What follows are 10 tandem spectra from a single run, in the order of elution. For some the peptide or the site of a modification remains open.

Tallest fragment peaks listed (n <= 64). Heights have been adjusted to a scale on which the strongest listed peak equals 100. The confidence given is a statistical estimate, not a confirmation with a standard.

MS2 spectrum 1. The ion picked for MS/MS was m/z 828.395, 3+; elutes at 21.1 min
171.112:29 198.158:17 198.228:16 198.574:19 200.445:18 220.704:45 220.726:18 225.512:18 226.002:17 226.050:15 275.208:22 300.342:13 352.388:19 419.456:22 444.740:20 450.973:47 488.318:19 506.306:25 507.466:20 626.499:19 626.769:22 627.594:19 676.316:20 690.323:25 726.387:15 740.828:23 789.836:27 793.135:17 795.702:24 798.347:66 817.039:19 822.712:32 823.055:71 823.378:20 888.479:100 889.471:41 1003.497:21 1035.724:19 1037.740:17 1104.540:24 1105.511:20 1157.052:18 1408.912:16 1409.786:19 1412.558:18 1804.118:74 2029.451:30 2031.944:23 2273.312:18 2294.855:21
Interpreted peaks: y_2 = 275.21, y_8 = 888.48, y_8^2 = 444.74, y_9 = 1003.50, y_10 = 1104.54, y_20^2 = 1157.05, b_2 = 171.11, b_12^2 = 690.32, b_13^2 = 740.83, b_14^2 = 798.35, b_14-NH3^2 = 789.84, p-NH3^3 = 822.71
First choice: VAMNKEHHNGNFTDPSSVNEKK
Est. probability: 0.60
Competing matches: none

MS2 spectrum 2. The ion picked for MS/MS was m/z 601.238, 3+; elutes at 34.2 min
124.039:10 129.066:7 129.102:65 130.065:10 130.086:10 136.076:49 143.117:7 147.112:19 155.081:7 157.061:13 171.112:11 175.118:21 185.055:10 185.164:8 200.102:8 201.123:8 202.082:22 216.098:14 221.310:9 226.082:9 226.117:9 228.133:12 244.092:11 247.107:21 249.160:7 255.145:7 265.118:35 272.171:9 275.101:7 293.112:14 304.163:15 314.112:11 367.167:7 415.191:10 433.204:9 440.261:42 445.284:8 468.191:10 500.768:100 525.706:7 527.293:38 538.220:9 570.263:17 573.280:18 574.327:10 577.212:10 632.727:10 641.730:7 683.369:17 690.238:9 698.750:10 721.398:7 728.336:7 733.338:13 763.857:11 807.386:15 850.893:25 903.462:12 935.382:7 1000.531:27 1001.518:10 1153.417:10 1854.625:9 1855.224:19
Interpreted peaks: y_1 = 175.12, y_2 = 304.16, y_3 = 433.20, y_4 = 570.26, y_5 = 733.34, y_5^2 = 367.17, y_7 = 935.38, y_7^2 = 468.19, y_8^2 = 525.71, y_9 = 1153.42, y_9^2 = 577.21, y_10^2 = 641.73, y_11^2 = 698.75, b_2 = 293.11, y_3-H2O = 415.19, y_10-H2O^2 = 632.73, y_11-NH3^2 = 690.24, b_2-H2O = 275.10, a_2 = 265.12, imm. Y = 136.08
First choice: EYINECDSDYHEER
Est. probability: 0.99
Competing matches: none
Elemental formula: C74H104N20O31S | Matched intensity: 28% | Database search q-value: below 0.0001 | Order taken from the database: E1-Y2, S8-D9
Apparently also in the isolation window: LGGPKETPPNGNLSPAPR, 3+, precursor 601.32. Ions: b_2 = 171.11, b_3 = 228.13, y_2 = 272.17, y_4 = 440.26, y_5 = 527.29, b_7 = 683.37

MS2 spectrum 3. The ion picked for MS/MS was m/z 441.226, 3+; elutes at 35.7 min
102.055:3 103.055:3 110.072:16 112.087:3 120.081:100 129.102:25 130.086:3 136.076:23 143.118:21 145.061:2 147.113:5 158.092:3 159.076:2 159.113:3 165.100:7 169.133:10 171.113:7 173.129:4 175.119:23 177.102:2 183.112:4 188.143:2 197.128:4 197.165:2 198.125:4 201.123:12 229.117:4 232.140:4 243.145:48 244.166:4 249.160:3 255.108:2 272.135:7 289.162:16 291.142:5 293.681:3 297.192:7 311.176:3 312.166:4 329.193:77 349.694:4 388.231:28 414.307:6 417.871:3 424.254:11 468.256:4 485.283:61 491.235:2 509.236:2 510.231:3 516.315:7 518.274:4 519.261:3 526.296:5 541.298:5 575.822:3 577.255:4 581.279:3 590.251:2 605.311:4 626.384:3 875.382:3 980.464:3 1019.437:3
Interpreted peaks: y_1 = 147.11, y_5 = 516.32, y_9 = 980.46, b_2 = 229.12, y_1-H2O = 129.10, y_1-NH3 = 130.09, a_2 = 201.12, imm. E = 102.06, imm. Y = 136.08
First choice: LDLGEDYPSGKK
Est. probability: 0.90
Competing matches: none
Elemental formula: C58H92N14O21 | Matched intensity: 13% | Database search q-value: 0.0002 | Order taken from the database: L1-D2, G4-Y7, P8-K11

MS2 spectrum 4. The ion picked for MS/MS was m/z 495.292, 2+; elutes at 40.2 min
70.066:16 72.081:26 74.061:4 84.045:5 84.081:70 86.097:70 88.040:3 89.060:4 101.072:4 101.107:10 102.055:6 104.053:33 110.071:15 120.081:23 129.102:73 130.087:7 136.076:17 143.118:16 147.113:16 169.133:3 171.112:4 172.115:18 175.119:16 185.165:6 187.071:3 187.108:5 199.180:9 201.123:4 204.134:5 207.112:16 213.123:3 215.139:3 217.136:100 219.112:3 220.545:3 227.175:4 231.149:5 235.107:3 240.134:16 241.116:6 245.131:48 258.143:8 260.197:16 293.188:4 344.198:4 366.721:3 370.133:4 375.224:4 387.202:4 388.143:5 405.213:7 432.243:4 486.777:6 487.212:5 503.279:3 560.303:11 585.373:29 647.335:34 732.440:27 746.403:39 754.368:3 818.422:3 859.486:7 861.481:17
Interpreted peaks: y_1 = 175.12, y_5 = 585.37, y_5^2 = 293.19, y_6 = 732.44, y_6^2 = 366.72, y_7 = 861.48, b_2 = 258.14, b_3 = 405.21, b_2-H2O = 240.13, b_2-NH3 = 241.12, b_3-H2O = 387.20, a_1 = 101.11, p-NH3^2 = 486.78, imm. P = 70.07, imm. E-H2O = 84.05, imm. K-NH3 = 84.08, imm. L/I = 86.10, imm. E = 102.06, imm. F = 120.08
First choice: KEFPSILR
Est. probability: 0.95
Competing matches: none
Elemental formula: C46H76N12O12 | Matched intensity: 36% | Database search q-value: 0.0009 | Order taken from the database: P4-L7

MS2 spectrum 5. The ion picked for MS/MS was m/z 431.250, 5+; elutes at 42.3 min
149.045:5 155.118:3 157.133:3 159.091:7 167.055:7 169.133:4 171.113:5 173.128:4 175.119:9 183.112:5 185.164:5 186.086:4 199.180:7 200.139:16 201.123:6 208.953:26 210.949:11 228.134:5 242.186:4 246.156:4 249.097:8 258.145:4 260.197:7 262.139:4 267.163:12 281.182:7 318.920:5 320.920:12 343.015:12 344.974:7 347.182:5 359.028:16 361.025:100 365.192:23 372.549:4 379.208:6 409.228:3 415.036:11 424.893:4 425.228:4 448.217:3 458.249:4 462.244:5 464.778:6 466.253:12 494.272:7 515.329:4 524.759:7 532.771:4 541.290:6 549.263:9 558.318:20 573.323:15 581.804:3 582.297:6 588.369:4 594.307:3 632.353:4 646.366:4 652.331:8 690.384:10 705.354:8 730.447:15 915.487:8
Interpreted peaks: y_2 = 260.20, y_5 = 573.32, y_8^2 = 464.78, y_2-H2O = 242.19, b_3-H2O^2 = 169.13, a_2 = 199.18
First choice: ILKLPKEEDSANLKPSELK
Est. probability: 0.60
Competing matches: none
Apparently also in the isolation window: HINPVAASLIQK, 3+, precursor 430.92. Ions: b_3 = 365.19, b_4 = 462.24, y_5 = 588.37, b_6 = 632.35, y_7 = 730.45

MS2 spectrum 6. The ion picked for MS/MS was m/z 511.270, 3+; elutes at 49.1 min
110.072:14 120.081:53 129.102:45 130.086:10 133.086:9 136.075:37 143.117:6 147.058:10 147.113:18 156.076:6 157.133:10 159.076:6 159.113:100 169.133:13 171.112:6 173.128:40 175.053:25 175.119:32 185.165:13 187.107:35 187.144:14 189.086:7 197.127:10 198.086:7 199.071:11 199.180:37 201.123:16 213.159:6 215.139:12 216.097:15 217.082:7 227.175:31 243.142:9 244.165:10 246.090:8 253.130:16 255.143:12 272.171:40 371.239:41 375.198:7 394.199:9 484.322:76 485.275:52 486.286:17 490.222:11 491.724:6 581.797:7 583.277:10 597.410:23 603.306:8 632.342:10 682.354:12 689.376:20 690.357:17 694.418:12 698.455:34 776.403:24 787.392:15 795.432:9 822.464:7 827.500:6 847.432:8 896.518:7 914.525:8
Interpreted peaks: y_1 = 175.12, y_2 = 272.17, y_3 = 371.24, y_4 = 484.32, y_5 = 597.41, y_6 = 698.46, y_7 = 827.50, y_8 = 914.53, b_2 = 187.11, y_2-NH3 = 255.14, y_8-H2O = 896.52, a_2 = 159.11
First choice: SVESSQSETLIVPR
Est. probability: 0.99
Competing matches: none
Elemental formula: C64H110N18O25 | Matched intensity: 34% | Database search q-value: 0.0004 | Order taken from the database: S1-V2, E3-Q6

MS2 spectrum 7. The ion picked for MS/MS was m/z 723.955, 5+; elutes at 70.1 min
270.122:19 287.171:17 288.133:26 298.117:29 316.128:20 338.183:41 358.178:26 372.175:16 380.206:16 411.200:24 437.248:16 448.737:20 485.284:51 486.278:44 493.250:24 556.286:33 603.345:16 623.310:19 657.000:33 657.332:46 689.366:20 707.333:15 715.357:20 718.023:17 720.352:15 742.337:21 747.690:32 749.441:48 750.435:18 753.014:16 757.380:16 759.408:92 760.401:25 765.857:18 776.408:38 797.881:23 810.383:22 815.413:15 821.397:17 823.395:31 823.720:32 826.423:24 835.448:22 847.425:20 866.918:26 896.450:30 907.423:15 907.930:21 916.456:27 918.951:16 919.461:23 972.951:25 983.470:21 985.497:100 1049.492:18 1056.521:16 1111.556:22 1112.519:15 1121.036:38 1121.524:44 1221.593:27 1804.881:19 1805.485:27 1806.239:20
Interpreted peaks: y_7 = 759.41, y_7^2 = 380.21, y_9 = 985.50, y_9^2 = 493.25, y_10 = 1056.52, y_12^2 = 657.33, y_17^2 = 918.95, y_21^2 = 1121.04, y_21^3 = 747.69, y_24^3 = 823.40, b_2 = 316.13, b_18^2 = 983.47, y_21-NH3^2 = 1112.52, b_2-H2O = 298.12, b_3-H2O = 411.20, b_6-H2O = 749.44, b_7-H2O^2 = 448.74, b_11-NH3^2 = 623.31, a_2 = 288.13, p-H2O^5 = 720.35, internal-HIS = 338.18, internal-PIM[+15.9949] = 358.18, y_17^2 iso1 = 919.46
First choice: EWIKPIM[+15.9949]FSGGIGSMEADHISKEAPEPGMEVVK
Est. probability: 0.85
Competing matches: none
Elemental formula: C160H251N39O50S3 | Matched intensity: 43% | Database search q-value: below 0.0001 | Order taken from the database: E1-W2, I3-S9, G10-I12, G13-E16, A17-D18, H19-S21, K22-E23, P25-E26, P27-K33

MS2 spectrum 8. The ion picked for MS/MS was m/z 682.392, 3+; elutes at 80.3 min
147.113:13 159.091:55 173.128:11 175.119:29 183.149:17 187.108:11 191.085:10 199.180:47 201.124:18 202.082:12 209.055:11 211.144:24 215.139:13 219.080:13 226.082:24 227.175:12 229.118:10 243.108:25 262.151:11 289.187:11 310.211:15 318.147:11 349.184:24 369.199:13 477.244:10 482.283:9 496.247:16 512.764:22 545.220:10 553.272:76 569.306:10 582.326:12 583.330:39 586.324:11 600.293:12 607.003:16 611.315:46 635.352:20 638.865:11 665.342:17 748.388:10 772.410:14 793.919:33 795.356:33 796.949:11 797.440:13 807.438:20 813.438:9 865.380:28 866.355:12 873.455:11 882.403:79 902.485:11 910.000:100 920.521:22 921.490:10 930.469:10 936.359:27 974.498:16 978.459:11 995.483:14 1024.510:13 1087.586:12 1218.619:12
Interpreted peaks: y_1 = 175.12, y_3 = 369.20, y_4 = 482.28, y_5 = 583.33, y_14^2 = 796.95, y_16^2 = 910.00, y_16^3 = 607.00, b_2 = 227.18, a_2 = 199.18, internal-PELRD = 611.32, imm. W = 159.09
First choice: LLPELRDWGVALVTLHGR
Est. probability: 0.90
Competing matches: none
Elemental formula: C94H153N27O24 | Matched intensity: 29% | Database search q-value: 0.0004 | Order taken from the database: P3-E4, L5-V13, H16-G17
Apparently also in the isolation window: VSENDFEDLLSNQGFSSR, 3+, precursor 681.98. Ions: b_2 = 187.11, y_2 = 262.15, y_3 = 349.18, y_4 = 496.25, b_5 = 545.22, y_5 = 553.27, y_8 = 882.40, b_8 = 936.36, y_9 = 995.48

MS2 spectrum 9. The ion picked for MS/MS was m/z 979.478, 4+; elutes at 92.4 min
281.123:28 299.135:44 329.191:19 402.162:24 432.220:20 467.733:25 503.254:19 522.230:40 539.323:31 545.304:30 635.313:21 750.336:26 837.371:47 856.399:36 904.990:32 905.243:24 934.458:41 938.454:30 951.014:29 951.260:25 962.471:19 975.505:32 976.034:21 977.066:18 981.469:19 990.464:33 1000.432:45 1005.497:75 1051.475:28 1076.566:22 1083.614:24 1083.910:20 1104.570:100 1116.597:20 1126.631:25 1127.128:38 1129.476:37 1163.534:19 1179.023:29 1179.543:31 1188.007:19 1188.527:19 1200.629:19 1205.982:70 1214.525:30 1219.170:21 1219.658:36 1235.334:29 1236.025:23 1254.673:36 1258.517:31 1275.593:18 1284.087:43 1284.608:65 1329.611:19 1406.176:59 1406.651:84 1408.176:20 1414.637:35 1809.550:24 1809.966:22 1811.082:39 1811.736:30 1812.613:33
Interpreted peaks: y_11 = 1275.59, y_20^2 = 1179.02, y_22^2 = 1284.09, y_22^3 = 856.40, y_24^2 = 1406.18, b_8 = 934.46, b_8^2 = 467.73, b_9 = 1005.50, b_9^2 = 503.25, b_10 = 1104.57, a_10 = 1076.57
First choice: VREFSVTDAVPFPISLIWNHDSEDTEGVHEVFSR
Est. probability: 0.60
Competing matches: none

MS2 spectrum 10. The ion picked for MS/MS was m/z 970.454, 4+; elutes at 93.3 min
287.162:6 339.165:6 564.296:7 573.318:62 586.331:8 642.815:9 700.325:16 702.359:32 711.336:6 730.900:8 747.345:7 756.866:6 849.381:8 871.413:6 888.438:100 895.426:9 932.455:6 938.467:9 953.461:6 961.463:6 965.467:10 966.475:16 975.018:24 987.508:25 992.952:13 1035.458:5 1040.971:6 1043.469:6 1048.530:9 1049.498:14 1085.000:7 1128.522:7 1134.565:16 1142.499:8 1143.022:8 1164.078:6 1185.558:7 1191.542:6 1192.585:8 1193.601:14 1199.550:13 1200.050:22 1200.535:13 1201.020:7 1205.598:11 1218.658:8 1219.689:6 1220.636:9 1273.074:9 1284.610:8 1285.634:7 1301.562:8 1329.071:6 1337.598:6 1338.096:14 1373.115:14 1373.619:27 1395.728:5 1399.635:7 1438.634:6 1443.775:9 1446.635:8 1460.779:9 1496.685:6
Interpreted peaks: y_5 = 573.32, y_5^2 = 287.16, y_6 = 702.36, y_7 = 888.44, y_8 = 987.51, y_9 = 1134.57, y_10 = 1205.60, b_5 = 564.30, b_9 = 965.47, b_10 = 1128.52, b_11 = 1185.56, b_12 = 1284.61, b_12^2 = 642.82, b_13 = 1399.64, b_13^2 = 700.33, b_14^2 = 756.87, b_18^2 = 992.95, b_19^2 = 1049.50, b_20^2 = 1085.00, b_22^2 = 1199.55, b_23^2 = 1273.07, b_24^2 = 1337.60, b_25^2 = 1373.12, b_26^2 = 1446.64, y_7-NH3 = 871.41, b_19-NH3^2 = 1040.97, b_24-NH3^2 = 1329.07, b_22^2 iso1 = 1200.05, b_24^2 iso1 = 1338.10, b_25^2 iso1 = 1373.62
First choice: ARHAQGGTWYGVDINNEDIADNFEAFVWEPAMVR
Est. probability: 0.99
Competing matches: none
Elemental formula: C173H248N48O53S | Matched intensity: 64% | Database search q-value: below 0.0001 | Order taken from the database: A1-Q5, G6-W9, N15-D18, D21-N22, P30-R34

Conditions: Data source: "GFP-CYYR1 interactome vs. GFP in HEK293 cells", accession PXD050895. The sample was sourced from Homo sapiens. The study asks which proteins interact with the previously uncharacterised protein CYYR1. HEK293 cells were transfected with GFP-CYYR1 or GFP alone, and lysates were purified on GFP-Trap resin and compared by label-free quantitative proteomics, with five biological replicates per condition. Experimental condition: strain: HEK293; material: cell lysate; extract: GFP-Trap affinity pull-down. Peptides were generated by digestion with trypsin. Tandem mass spectra were obtained on Q Exactive HF-X by means of HCD fragmentation.